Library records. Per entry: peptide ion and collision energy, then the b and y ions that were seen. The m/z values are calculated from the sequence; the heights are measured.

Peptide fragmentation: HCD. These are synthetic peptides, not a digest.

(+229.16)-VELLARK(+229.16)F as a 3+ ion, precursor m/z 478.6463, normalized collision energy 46
166.086:3% y1
329.239:30% b1
432.287:2% y5^2+
456.297:2% b6^2+
458.281:100% b2
488.829:3% y6^2+
523.344:21% y2
553.350:4% y7^2+
571.365:52% b3
684.449:14% b4
750.482:3% y4
755.486:9% b5
863.566:3% y5
911.588:3% b6
1105.693:6% y7

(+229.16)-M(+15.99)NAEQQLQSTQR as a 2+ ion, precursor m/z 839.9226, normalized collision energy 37
175.119:100% y1
303.178:24% y2
377.206:28% b1
404.225:24% y3
491.249:59% b2
562.286:17% b3
619.316:38% y5
691.328:28% b4
732.400:41% y6
819.387:21% b5
860.458:38% y7
947.445:28% b6
988.517:86% y8
1060.529:14% b7
1117.560:48% y9
1188.588:59% b8
1302.640:86% y11

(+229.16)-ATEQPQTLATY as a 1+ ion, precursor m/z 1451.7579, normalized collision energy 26
301.207:4% b1
402.255:5% b2
531.298:20% b3
568.298:1% y5
659.356:100% b4
756.409:5% b5
793.409:28% y7
884.468:32% b6
921.468:4% y8
985.515:45% b7
1098.599:87% b8
1169.636:85% b9
1270.684:59% b10

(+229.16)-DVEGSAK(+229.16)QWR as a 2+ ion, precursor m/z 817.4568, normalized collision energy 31
175.119:21% y1
345.197:27% b1
361.198:4% y2
444.266:12% b2
531.306:16% y7^2+
573.308:24% b3
630.330:3% b4
637.361:2% b8^2+
645.362:100% y9^2+
730.401:11% b9^2+
846.515:5% y4
917.552:3% y5
1004.584:3% y6
1061.605:26% y7
1145.657:3% b7
1190.648:18% y8
1273.715:5% b8
1289.716:23% y9
1459.795:12% b9

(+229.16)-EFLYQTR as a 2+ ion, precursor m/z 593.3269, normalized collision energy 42
175.119:82% y1
276.167:11% y2
359.213:54% b1
404.225:7% y3
506.281:88% b2
567.289:14% y4
619.365:100% b3
680.373:9% y5
782.429:30% b4
827.441:24% y6
910.487:10% b5

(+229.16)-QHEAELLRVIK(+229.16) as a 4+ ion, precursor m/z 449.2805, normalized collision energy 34
248.147:89% b2^2+
312.669:100% b3^2+
348.187:28% b4^2+
358.229:44% b1
372.768:7% y4^2+
376.276:18% y1
402.898:4% b8^3+
412.709:15% b5^2+
429.310:17% y5^2+
435.921:1% b9^3+
469.251:5% b6^2+
473.615:1% b10^3+
479.631:7% y10^3+
485.852:29% y6^2+
489.360:8% y2
495.288:34% b2
550.374:38% y7^2+
585.892:80% y8^2+
588.428:5% y3
624.330:2% b3
650.414:31% y9^2+
718.943:2% y10^2+